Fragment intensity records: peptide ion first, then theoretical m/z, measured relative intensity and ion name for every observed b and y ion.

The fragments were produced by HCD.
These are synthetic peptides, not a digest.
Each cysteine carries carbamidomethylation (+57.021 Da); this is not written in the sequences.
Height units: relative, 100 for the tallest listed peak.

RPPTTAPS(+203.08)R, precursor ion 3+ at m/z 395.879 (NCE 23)
175.119 74 y1
254.161 34 b2
312.677 8 b6++
452.262 11 b4
553.309 34 b5
624.346 100 b6

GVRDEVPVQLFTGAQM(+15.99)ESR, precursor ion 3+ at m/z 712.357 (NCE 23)
175.119 4 y1
262.151 7 y2
333.647 1 y5++
369.166 1 y6++
377.198 16 b7++
391.194 5 y3
397.677 3 y7++
426.732 11 b8++
448.201 25 y8++
490.762 72 b9++
521.735 20 y9++
538.229 11 y4
547.304 100 b10++
557.268 4 b5
578.277 10 y10++
620.838 42 b11++
642.306 8 y11++
656.336 45 b6
666.288 18 y5
671.362 47 b12++
699.872 8 b13++
735.391 9 b14++
737.325 21 y6
740.367 12 y13++
794.346 83 y7
799.420 1 b15++
852.457 26 b8
872.938 2 b16++
895.394 78 y8
937.459 2 b17++
980.516 33 b9
1042.462 44 y9
1093.600 20 b10
1155.546 17 y10
1240.668 7 b11
1283.605 3 y11
1341.716 1 b12

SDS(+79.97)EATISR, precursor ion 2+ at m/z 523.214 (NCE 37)
175.119 29 y1
203.066 5 b2
262.151 27 y2
370.065 2 b3
375.235 25 y3
476.283 68 y4
547.320 100 y5
676.362 31 y6

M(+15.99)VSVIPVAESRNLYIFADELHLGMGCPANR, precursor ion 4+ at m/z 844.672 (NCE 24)
247.111 51 b2
334.143 17 b3
433.212 14 b4
457.252 3 y4
546.296 17 b5
556.758 6 y10++
613.300 3 y11++
674.304 6 y6
677.821 3 y12++
788.414 3 b14++
838.774 9 b22+++
862.366 20 y8
900.930 3 y16++
944.130 100 y25+++
975.450 9 y9
981.825 34 y26+++
1014.848 17 y27+++
1043.859 89 y28+++
1076.881 6 y29+++
1112.509 3 y10

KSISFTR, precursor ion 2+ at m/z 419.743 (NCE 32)
175.119 17 y1
216.134 3 b2
276.167 4 y2
423.235 6 y3
510.267 34 y4
623.351 37 y5
710.383 100 y6

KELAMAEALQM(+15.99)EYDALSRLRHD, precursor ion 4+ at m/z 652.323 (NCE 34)
134.045 18 y1
258.145 11 b2
271.104 15 y2
287.157 1 b5++
322.675 9 b6++
371.229 11 b3
387.197 22 b7++
392.215 3 y6++
422.715 13 b8++
427.205 4 y3
442.266 21 b4
448.757 5 y7++
479.257 5 b9++
484.275 69 y8++
507.909 5 y12+++
540.289 4 y4
541.789 27 y9++
543.287 2 b10++
550.595 10 y13+++
573.307 34 b5
588.290 9 y14+++
616.804 3 b11++
623.320 64 y10++
644.344 46 b6
687.842 90 y11++
727.362 7 b19+++
761.359 100 y12++
762.857 4 b13++
773.386 62 b7
783.422 4 y6
825.389 58 y13++
844.423 77 b8
881.931 15 y14++
917.449 9 y15++
957.507 16 b9
967.543 3 y8
981.971 2 y16++
1017.489 2 y17++
1085.566 2 b10

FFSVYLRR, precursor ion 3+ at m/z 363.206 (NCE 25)
175.119 6 y1
295.144 2 b2
304.187 3 y4++
353.722 4 y5++
397.238 100 y6++
470.772 86 y7++
607.367 3 y4

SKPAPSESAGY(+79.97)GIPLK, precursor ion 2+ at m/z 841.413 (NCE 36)
147.113 26 y1
216.134 17 b2
260.197 13 y2
313.187 3 b3
357.250 100 y3
384.224 3 b4
470.334 3 y4
527.355 7 y5
649.805 41 y12++
685.324 6 y13++
733.850 7 y14++
770.385 4 y6
797.897 2 y15++
827.406 19 y7
898.443 12 y8
985.475 22 y9
1114.518 6 y10
1201.550 18 y11
1212.493 6 b12
1298.603 29 y12
1325.577 6 b13
1369.640 4 y13
1466.693 7 y14

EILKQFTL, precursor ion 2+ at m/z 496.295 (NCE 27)
132.102 100 y1
233.150 64 y2
243.134 42 b2
375.231 9 y6++
380.218 4 y3
508.277 13 y4
612.372 9 b5
636.372 60 y5
749.456 99 y6
759.440 21 b6
860.488 18 b7

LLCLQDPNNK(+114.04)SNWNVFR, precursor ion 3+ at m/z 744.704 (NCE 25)
175.119 9 y1
227.175 16 b2
322.187 12 y2
387.206 23 b3
421.256 3 y3
500.290 6 b4
535.299 9 y4
582.799 5 y8++
639.821 4 y9++
721.378 11 y5
743.376 9 b6
745.368 100 y11++
802.882 20 y12++
835.421 11 y6
840.428 8 b7
849.407 4 b13++
866.911 17 y13++
922.453 22 y7
923.453 27 y14++
1003.469 52 y15++
1060.010 5 y16++
1489.729 4 y11

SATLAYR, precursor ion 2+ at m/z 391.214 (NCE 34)
159.076 28 b2
175.119 36 y1
260.124 7 b3
261.655 3 y4++
312.179 2 y5++
338.182 19 y2
409.219 100 y3
522.303 57 y4
623.351 72 y5
694.388 6 y6

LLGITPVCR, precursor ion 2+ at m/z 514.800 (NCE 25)
175.119 1 y1
227.175 31 b2
266.139 2 y4++
284.197 21 b3
316.663 4 y5++
397.281 7 b4
401.716 1 y7++
458.258 9 y8++
498.329 4 b5
531.271 33 y4
632.318 54 y5
745.403 6 y6
802.424 100 y7
915.508 6 y8

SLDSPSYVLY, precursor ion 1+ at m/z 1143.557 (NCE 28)
201.123 6 b2
295.165 7 y2
316.150 9 b3
403.182 19 b4
500.235 11 b5
557.297 3 y4
587.267 13 b6
741.382 50 y6
750.330 50 b7
828.414 7 y7
849.399 100 b8
962.483 39 b9